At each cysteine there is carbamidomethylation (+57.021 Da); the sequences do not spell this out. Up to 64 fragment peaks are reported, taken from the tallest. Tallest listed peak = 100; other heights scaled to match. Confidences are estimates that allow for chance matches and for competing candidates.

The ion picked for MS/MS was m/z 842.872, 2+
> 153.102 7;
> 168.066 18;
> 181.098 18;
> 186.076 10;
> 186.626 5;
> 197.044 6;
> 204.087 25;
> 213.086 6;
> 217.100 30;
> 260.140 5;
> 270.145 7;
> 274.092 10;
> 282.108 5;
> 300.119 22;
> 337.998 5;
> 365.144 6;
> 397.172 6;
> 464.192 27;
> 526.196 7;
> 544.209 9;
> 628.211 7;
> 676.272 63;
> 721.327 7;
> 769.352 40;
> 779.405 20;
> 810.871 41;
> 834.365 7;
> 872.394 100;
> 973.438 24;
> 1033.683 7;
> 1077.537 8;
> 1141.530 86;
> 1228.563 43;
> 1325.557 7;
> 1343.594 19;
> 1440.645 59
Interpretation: M[Oxidation]PPDSPATPVPDRCE
P(correct): 99%
Modified residues: oxidation on M1; Explained intensity: 75%; Cleavages seen: 8 of 14; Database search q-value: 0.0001; Protein match: Matrix metalloproteinase-25 (Mmp25, Q3U435); Protein positions: 358-372; Species: Mus musculus; Observed mass: 1683.729 Da; Order taken from the database: M1-P2, P6-A7, P9-V10, P11-D12, R13-E15
Explained peaks:
181.098  b2-CH4SO+
213.086  internal-PD
217.100  a2+
270.145  internal-PAT
282.108  internal-PDS-H2O
300.119  internal-PDS
397.172  internal-PPDS
464.192  y3+
526.196  b5-H2O+
544.209  b5+
676.272  y5+
810.871  prec-CH4SO++
834.365  prec-NH3++
872.394  y7+
973.438  y8+
1141.530  y10+
1228.563  y11+
1343.594  y12+
1440.645  y13+

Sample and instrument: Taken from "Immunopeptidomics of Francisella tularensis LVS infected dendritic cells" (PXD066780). Sample preparation did not include digestion with a protease. Instrument for these spectra: Q Exactive.